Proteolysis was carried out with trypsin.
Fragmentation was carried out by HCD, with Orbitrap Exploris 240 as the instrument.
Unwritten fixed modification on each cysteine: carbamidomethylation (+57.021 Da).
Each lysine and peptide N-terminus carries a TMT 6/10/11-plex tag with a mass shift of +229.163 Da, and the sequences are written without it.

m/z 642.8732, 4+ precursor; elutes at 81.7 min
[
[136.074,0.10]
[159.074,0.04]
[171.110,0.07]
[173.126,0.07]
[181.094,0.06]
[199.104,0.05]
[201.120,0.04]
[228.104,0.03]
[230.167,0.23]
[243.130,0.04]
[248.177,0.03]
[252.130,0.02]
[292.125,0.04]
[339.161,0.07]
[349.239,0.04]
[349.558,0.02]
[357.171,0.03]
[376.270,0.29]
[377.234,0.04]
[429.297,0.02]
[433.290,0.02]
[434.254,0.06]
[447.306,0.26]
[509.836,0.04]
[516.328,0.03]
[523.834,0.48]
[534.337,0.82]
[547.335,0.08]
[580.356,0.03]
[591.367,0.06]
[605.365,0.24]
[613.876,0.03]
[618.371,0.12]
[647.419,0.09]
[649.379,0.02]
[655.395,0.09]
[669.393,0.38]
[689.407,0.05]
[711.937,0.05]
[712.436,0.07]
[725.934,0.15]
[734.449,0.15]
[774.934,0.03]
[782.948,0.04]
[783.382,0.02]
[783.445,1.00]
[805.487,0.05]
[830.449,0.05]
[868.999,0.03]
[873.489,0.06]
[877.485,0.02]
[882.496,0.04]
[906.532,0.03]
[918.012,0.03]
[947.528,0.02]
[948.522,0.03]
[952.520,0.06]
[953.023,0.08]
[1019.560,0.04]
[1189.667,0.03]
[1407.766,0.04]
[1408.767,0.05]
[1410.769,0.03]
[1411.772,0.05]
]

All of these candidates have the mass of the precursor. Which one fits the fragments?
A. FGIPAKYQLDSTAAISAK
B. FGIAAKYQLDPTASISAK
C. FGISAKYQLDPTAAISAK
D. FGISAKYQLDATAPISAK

Which one? B, FGIAAKYQLDPTASISAK. Matched b and y ions stand at 8 for A, 19 for B, 7 for C and 8 for D.

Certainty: high, 99%
Labelled peaks: Y immonium 136.074 | int AS 159.074 | int GI 171.110 | int SI-CO 173.126 | int PT-H2O 181.094 | int PT 199.104 | int SI 201.120 | tag ion 230.167 | int YQ 292.125 | a1 349.239 | int QLD 357.171 | y1 376.270 | b1 377.234 | y2-H2O 429.297 | b2 434.254 | y2 447.306 | y3-H2O 516.328 | b6++ 523.834 | y3 534.337 | b3 547.335 | b7++ 605.365 | b4 618.371 | y4 647.419 | int KYQ 649.379 | b8++ 669.393 | b5 689.407 | b9++ 725.934 | y5 734.449 | b10-NH3++ 774.934 | b10++ 783.445 | y6 805.487 | b12-H2O++ 873.489 | b12++ 882.496 | y7 906.532 | b13++ 918.012 | b14-H2O++ 952.520 | b14-NH3++ 953.023